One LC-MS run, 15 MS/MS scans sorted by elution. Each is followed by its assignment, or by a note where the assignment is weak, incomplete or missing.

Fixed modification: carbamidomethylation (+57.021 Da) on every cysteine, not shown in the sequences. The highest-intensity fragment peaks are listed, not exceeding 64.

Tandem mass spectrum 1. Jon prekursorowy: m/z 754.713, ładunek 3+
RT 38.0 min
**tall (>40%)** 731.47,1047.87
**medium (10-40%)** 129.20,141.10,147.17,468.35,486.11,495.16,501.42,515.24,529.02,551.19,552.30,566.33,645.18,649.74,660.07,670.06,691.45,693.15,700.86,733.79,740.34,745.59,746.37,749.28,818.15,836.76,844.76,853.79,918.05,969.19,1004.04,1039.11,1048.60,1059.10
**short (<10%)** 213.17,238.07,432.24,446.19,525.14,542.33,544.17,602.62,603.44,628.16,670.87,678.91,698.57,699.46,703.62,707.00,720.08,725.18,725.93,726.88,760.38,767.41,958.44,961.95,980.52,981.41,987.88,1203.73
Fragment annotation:
141.10  a2
147.17  y1
238.07  b3-H2O
501.42  y8 2+
602.62  y10 2+
628.16  b7
660.07  y11 2+
678.91  b14-H2O 2+
703.62  y12 2+
731.47  y20 3+
760.38  y6
767.41  y13 2+
818.15  y14 2+
853.79  y15 2+
918.05  y16 2+
1004.04  y18 2+
1047.87  y19 2+
1203.73  y10
Candidates:
1. APSATEATKSN[Deamidated]SDLKEWQVAK (confidence 0.95)
PTMs: deamidation on N11; Molecular formula: C97H156N26O36; Bonds covered: 13 of 20; Precursor neutral mass: 2261.117 Da; Residues the ladder does not order: A4-T5, S12-D13, L14-K15, E16-A20

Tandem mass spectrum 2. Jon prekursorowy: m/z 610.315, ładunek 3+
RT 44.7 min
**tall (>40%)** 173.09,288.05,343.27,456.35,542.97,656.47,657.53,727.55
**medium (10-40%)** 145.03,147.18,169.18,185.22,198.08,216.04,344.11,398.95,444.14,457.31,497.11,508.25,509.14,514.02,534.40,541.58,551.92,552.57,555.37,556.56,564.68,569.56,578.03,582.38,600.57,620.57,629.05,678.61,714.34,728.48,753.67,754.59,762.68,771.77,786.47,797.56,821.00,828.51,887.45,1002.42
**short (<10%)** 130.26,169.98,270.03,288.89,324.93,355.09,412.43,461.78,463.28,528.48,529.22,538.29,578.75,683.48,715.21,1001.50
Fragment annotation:
147.18  y1
173.09  b2
288.05  b3
343.27  y3
444.14  b9 2+ or a5
456.35  y4
457.31  y4 iso1
542.97  b11-H2O 2+
551.92  b11 2+
555.37  y5
656.47  y6
727.55  y7
762.68  y15-H2O 2+
771.77  y15 2+
786.47  b8
828.51  y8
887.45  b9
1001.50  b10
Candidates:
1. N[Deamidated]GDPSKGETNTATVLPVK (confidence 0.98)
PTMs: deamidation on N1; Molecular formula: C77H129N21O30; Bonds covered: 11 of 17; Precursor neutral mass: 1827.923 Da; Residues the ladder does not order: N1-G2, P4-E8, P16-V17

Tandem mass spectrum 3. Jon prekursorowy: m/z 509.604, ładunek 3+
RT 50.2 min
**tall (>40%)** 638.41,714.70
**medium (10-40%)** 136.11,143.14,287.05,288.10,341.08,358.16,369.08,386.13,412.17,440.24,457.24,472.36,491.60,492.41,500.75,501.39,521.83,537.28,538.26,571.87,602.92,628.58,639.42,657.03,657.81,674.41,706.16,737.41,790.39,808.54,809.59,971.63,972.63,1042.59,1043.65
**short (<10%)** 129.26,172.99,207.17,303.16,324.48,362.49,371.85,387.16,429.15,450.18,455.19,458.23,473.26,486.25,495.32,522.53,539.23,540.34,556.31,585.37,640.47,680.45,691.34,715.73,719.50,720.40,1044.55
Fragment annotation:
136.11  imm(Y)
303.16  y2
358.16  a4
386.13  b4
387.16  b4 iso1
450.18  y3
457.24  a5
486.25  y8 2+
521.83  y9 2+
537.28  y4
556.31  b6
628.58  y11 2+
638.41  y5
639.42  y5 iso1
657.03  y12 2+
691.34  b13 2+ or a7
714.70  y13 2+
737.41  y6
790.39  b8
808.54  y7
809.59  y7 iso1
971.63  y8
972.63  y8 iso1
1042.59  y9
Candidates:
1. VN[Deamidated]GNVAYAVTSFRK (confidence 0.90)
2. VNGN[Deamidated]VAYAVTSFRK (confidence 0.05)
PTMs: deamidation on N2; Molecular formula: C68H107N19O21; Bonds covered: 12 of 13; Precursor neutral mass: 1525.790 Da; Residues the ladder does not order: R13-K14

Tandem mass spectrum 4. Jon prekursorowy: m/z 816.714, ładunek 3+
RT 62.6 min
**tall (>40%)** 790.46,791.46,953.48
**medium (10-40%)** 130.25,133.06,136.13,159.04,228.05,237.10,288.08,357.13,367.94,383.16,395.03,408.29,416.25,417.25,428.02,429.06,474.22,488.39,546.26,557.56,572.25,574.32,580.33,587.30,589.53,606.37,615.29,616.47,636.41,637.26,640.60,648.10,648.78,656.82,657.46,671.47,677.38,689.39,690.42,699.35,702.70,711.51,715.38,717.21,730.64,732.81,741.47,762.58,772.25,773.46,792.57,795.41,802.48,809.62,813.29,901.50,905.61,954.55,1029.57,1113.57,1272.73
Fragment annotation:
136.13  imm(Y)
159.04  imm(W)
416.25  y4
574.32  y6
587.30  b5-NH3
589.53  b10 2+
636.41  y12 2+
689.39  y7
715.38  b6-NH3
790.46  y8
791.46  y8 iso1
953.48  y9
954.55  y9 iso1
1113.57  y10
Candidates:
1. KSFIQQN[Deamidated]GWSASCYTDSAGALR (confidence 0.85)
PTMs: deamidation on N7; Molecular formula: C105H158N30O36S; Bonds covered: 7 of 21; Precursor neutral mass: 2447.120 Da; Residues the ladder does not order: K1-S10, A11-S12, S17-A18, G19-R22

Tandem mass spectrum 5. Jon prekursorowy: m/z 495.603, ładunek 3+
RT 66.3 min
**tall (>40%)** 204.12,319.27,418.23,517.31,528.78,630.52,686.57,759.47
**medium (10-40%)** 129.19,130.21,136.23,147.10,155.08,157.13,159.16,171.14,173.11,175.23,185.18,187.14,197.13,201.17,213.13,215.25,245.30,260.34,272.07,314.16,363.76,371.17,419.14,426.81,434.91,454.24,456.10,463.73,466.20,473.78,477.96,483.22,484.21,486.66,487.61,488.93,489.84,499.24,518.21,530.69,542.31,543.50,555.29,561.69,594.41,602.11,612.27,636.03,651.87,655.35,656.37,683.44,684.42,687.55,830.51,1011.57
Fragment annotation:
129.19  y1-H2O
147.10  y1
187.14  y2-NH3
204.12  y2
319.27  y3
363.76  b7 2+
418.23  y4
419.14  y4 iso1
454.24  b4-NH3
489.84  parent-H2O 3+
517.31  y5
518.21  y5 iso1
542.31  b5
543.50  b5 iso1
630.52  y6
655.35  b6
759.47  y7
830.51  y8
Candidates:
1. [Carbamyl]-KPDSAIAEIVVDGK (confidence 0.80)
Precursor neutral mass: 1483.787 Da

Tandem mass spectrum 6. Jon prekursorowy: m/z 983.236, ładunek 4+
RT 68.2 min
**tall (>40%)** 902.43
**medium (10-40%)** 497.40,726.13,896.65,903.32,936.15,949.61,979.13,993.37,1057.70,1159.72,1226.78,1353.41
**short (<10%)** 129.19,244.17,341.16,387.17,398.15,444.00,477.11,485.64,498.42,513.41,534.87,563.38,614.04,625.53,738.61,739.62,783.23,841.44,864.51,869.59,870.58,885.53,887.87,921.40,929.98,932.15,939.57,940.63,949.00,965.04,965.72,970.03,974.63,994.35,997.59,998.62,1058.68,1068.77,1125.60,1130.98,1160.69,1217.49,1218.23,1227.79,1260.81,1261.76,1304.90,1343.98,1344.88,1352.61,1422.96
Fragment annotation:
129.19  y1-H2O
244.17  y2
341.16  b3
497.40  b5
498.42  b5 iso1
513.41  y5-H2O
614.04  b12 2+
625.53  b6
726.13  y14 2+
738.61  b7
739.62  b7 iso1
869.59  b8
870.58  b8 iso1
902.43  y26 3+
936.15  y27 3+
939.57  y9
993.37  y19 2+ or b20-H2O 2+
997.59  b9
998.62  b9 iso1
1057.70  y20 2+
1068.77  b10
1125.60  b11
1159.72  y22 2+
1217.49  y23 2+
1226.78  b12
1227.79  b12 iso1
1260.81  y24 2+
1352.61  y26 2+
Candidates:
1. KLVGVQIMQAGTPSSN[Deamidated]GFEGSLYNPNDGKTYSGSVTPK (confidence 0.65)
2. KLVGVQIMQAGTPSSNGFEGSLYN[Deamidated]PNDGKTYSGSVTPK (confidence 0.20)
3. KLVGVQIMQAGTPSSNGFEGSLYNPN[Deamidated]DGKTYSGSVTPK (confidence 0.10)
Protein's organism: Methylorubrum extorquens; Precursor neutral mass: 3928.915 Da

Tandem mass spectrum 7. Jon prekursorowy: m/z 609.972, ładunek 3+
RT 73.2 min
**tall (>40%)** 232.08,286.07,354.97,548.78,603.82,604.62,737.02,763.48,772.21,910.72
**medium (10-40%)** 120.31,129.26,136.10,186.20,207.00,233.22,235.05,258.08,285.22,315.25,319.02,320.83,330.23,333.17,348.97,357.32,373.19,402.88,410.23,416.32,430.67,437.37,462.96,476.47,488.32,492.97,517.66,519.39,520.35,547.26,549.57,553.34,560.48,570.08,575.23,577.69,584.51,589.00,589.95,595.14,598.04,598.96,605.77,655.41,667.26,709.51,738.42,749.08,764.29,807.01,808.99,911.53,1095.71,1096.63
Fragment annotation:
120.31  imm(F)
136.10  imm(Y)
232.08  y2
286.07  b3
330.23  y3-NH3
357.32  b4
519.39  y5
548.78  y10 2+
598.04  y11 2+
763.48  y7
764.29  y7 iso1
772.21  y14 2+
910.72  y8
911.53  y8 iso1
1095.71  y10
1096.63  y10 iso1
Candidates:
1. DGIAYNVGKFPFTAN[Deamidated]GR (confidence 0.98)
PTMs: deamidation on N15; Molecular formula: C83H122N22O25; Bonds covered: 8 of 16; Precursor neutral mass: 1826.894 Da; Residues the ladder does not order: D1-I3, Y5-N6, G8-K9, P11-F12, T13-N15, G16-R17

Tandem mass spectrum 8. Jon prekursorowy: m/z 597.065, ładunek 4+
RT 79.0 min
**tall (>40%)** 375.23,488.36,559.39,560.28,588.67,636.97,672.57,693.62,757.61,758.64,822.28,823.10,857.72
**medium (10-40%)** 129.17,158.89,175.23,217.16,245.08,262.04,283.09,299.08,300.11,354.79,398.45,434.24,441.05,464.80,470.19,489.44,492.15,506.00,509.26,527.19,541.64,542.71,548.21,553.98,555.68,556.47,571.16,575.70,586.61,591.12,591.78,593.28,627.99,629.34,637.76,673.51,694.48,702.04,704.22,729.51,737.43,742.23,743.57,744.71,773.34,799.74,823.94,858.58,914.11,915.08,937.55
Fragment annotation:
175.23  y1
262.04  y2
375.23  y3
488.36  y4
559.39  y5
586.61  y16 3+
629.34  b5
636.97  b11 2+
672.57  y6
673.51  y6 iso1
693.62  b12 2+
743.57  y7 or y14 2+
757.61  b13 2+
857.72  b15 2+
914.11  b16 2+
Candidates:
1. TLEREDRAEGDLQQ[Deamidated]ALAILSR (confidence 0.45)
2. TLEREDRAEGDLQ[Deamidated]QALAILSR (confidence 0.45)
Precursor neutral mass: 2384.231 Da

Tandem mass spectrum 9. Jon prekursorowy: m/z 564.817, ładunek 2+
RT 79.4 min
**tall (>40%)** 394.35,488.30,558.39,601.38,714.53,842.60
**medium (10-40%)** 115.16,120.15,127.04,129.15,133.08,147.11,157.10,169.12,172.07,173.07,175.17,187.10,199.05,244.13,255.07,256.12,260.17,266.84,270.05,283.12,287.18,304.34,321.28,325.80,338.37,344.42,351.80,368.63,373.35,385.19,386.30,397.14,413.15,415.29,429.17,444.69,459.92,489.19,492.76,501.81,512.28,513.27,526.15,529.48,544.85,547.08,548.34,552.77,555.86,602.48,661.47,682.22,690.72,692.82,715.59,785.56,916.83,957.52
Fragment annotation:
115.16  b2
129.15  y1-H2O
147.11  y1
172.07  b3
260.17  y2
270.05  b4-NH3
287.18  b4
373.35  y3
397.14  b6-H2O
415.29  b6
488.30  y4
489.19  y4 iso1
555.86  parent-H2O 2+
601.38  y5
602.48  y5 iso1
714.53  y6
715.59  y6 iso1
785.56  y7
842.60  y8
957.52  y9
Candidates:
1. GGGN[Deamidated]GALIDLLK (confidence 0.95)
PTMs: deamidation on N4; Molecular formula: C49H85N13O17; Bonds covered: 10 of 11; Protein's organism: Methylorubrum extorquens; Precursor neutral mass: 1127.619 Da; Residues the ladder does not order: none

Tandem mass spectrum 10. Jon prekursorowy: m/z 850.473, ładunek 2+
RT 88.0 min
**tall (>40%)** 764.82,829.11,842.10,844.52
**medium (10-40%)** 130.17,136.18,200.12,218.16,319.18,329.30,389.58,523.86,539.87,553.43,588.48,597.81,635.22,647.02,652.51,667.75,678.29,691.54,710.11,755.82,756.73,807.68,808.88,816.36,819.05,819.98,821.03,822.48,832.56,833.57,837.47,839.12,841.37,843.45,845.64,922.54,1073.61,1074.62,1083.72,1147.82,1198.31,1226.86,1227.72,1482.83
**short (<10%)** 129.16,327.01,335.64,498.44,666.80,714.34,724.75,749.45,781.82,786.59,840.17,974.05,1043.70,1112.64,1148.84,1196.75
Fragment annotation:
129.16  y1-H2O
130.17  y1-NH3
136.18  imm(Y)
200.12  y2-H2O
218.16  y2
319.18  y3
327.01  b3
553.43  y5 or b5
691.54  b6-H2O
764.82  y14 2+
1147.82  y10 or b10
1482.83  b13
Candidates:
1. [Carbamyl]-EPGLIRPLLDAYTAK (confidence 0.75)
Precursor neutral mass: 1698.931 Da

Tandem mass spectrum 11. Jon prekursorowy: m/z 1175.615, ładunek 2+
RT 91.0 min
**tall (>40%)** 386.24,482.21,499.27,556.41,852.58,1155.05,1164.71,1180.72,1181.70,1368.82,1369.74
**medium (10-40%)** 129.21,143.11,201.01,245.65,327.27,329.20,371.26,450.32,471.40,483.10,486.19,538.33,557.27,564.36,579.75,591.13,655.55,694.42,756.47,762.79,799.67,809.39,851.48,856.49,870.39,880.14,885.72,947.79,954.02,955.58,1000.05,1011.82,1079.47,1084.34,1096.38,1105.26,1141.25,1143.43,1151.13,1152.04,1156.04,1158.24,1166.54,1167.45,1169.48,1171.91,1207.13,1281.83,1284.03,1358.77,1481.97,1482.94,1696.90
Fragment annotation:
143.11  b1
327.27  y3-H2O
329.20  b3
386.24  b4
471.40  a5
482.21  y4
499.27  b5
538.33  b6-H2O
556.41  b6
557.27  b6 iso1
591.13  y11 2+
655.55  b7
756.47  b8
799.67  y7
851.48  b9-H2O
955.58  y9
1011.82  y20 2+
1166.54  parent-H2O 2+
1180.72  y11
1181.70  y11 iso1
1281.83  y12
1368.82  y13
1369.74  y13 iso1
1481.97  y14
1482.94  y14 iso1
Candidates:
1. [Carbamyl]-VADGLGVTIISTPQGVMADHVAR (confidence 0.90)
PTMs: carbamylation on the N-terminus; Molecular formula: C100H168N30O33S; Bonds covered: 14 of 22; Protein's organism: Methylorubrum extorquens; Precursor neutral mass: 2349.215 Da; Residues the ladder does not order: A2-D3, P13-Q14, G15-V16, M17-D19, H20-R23

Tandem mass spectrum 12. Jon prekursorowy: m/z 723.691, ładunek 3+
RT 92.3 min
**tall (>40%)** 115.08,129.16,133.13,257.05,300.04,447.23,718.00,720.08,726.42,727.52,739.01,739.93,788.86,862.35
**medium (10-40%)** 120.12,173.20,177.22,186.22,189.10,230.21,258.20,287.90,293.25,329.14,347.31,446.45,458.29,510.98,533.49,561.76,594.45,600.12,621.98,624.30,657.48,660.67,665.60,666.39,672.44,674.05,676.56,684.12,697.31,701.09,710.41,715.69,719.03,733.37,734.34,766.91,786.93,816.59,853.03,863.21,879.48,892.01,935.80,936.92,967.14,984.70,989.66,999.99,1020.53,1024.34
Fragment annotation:
115.08  b1
120.12  imm(F)
300.04  b3
329.14  y3-H2O
347.31  y3
447.23  b4
458.29  y4-NH3
510.98  y9 2+
594.45  b5
624.30  y11 2+ or y17 3+
710.41  y13 2+
718.00  parent-H2O 3+
726.42  y7
727.52  y7 iso1
733.37  b7-NH3
739.01  y14 2+
788.86  y15 2+
862.35  y16 2+
935.80  y17 2+
999.99  y18 2+
1020.53  y9
Candidates:
1. [Carbamyl]-AGQFFVGATLNMYPGPKGDR (confidence 0.80)
Precursor neutral mass: 2168.051 Da

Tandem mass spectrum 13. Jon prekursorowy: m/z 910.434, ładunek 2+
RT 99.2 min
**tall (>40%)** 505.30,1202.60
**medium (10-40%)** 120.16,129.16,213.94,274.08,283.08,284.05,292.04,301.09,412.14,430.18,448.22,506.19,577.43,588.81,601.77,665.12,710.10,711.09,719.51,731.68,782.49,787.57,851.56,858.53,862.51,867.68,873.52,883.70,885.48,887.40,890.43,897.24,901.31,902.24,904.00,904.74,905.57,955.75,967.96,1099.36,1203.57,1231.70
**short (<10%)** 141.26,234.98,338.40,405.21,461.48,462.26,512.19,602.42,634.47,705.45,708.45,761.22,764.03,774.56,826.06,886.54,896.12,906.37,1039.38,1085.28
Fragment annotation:
120.16  imm(F)
213.94  b2
274.08  y2
283.08  b3-H2O
301.09  b3
430.18  b4-H2O
448.22  b4
505.30  b5
506.19  b5 iso1
577.43  y5
601.77  y11 2+
1202.60  y11
1203.57  y11 iso1
Candidates:
1. [Carbamyl]-GLSFGIPGEQVDGMDVR (confidence 0.90)
PTMs: carbamylation on the N-terminus; Molecular formula: C77H122N22O27S; Bonds covered: 7 of 16; Protein's organism: Methylorubrum extorquens; Precursor neutral mass: 1818.853 Da; Residues the ladder does not order: G1-L2, P7-D12, G13-D15, V16-R17

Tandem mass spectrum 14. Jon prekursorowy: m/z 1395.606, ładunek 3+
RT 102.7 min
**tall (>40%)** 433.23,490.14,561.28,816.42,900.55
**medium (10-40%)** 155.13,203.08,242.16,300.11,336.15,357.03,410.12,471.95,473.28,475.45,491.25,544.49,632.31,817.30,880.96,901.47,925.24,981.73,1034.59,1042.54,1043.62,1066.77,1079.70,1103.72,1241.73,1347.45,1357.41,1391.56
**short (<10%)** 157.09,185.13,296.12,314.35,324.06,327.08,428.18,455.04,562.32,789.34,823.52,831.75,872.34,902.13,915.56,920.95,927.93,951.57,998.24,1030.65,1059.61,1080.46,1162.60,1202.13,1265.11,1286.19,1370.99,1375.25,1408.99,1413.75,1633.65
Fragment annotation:
185.13  b2-H2O
203.08  b2
242.16  b3-H2O
336.15  y3
433.23  y4
490.14  y5
491.25  y5 iso1
561.28  y6
562.32  y6 iso1
632.31  y7
816.42  y9
817.30  y9 iso1
900.55  b9
901.47  b9 iso1
925.24  b18 2+
981.73  b19 2+
1042.54  y11
1043.62  y11 iso1
1413.75  b26 2+
Candidates:
1. AMGRPDSANPYEAGSQESLDW[Oxidation]LEGFTADEPEPSAAGPSDD with an M+2 precursor (confidence 0.70)
2. AM[Oxidation]GRPDSANPYEAGSQESLDWLEGFTADEPEPSAAGPSDD with an M+2 precursor (confidence 0.15)
Protein's organism: Methylorubrum extorquens; Precursor neutral mass: 4183.796 Da (M+2 peak)

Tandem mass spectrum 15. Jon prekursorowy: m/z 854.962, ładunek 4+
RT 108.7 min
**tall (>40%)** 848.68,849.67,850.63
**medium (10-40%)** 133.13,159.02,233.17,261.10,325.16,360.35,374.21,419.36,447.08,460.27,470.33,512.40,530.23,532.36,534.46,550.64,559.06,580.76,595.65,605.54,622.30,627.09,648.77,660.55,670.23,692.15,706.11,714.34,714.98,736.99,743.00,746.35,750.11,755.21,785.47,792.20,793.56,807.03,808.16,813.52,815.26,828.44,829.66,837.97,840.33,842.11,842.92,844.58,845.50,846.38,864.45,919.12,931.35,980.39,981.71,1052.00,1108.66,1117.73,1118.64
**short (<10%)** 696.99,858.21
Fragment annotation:
233.17  a2
261.10  b2
360.35  b3
419.36  y3
447.08  b4
534.46  y4
714.34  b7
746.35  y14 2+
793.56  y7
842.11  b17 2+
846.38  y8-H2O
864.45  y8
1117.73  y11
1118.64  y11 iso1
Candidates:
1. FIVSPGLTAPLTEAALTSGVPYLPGVATSADIMR with an M+1 precursor (confidence 0.90)
PTMs: none; Molecular formula: C155H251N37O47S; Bonds covered: 11 of 33; Protein's organism: Methylorubrum extorquens; Precursor neutral mass: 3415.819 Da (M+1 peak); Residues the ladder does not order: F1-I2, P5-L7, T8-T17, S18-V20, P21-L23, P24-V26, T28-A30, I32-R34

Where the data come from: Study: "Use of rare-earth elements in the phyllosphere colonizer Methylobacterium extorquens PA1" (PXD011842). The origin of the sample is Methylorubrum extorquens PA1. Digest: trypsin. Instrument: Orbitrap Fusion (fragmentation by HCD). Low-resolution MS/MS; allow 0.5 m/z on fragment masses.